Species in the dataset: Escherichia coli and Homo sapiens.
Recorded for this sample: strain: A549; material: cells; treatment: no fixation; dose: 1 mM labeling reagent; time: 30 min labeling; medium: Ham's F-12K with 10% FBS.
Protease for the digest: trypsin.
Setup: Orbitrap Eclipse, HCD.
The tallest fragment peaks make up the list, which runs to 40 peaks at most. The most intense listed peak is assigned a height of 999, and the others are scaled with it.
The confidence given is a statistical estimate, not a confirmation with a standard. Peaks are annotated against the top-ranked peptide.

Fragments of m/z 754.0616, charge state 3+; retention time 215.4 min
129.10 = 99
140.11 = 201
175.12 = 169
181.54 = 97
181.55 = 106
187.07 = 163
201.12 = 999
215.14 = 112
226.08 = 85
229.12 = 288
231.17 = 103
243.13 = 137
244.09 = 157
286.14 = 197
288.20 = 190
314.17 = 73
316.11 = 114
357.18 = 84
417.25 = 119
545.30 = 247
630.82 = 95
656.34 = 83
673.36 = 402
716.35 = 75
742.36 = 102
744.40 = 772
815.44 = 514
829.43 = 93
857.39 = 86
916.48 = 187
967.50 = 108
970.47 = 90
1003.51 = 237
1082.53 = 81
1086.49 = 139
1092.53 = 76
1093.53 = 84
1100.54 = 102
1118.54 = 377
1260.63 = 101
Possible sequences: no reliable match
Measured neutral mass: 2259.163 Da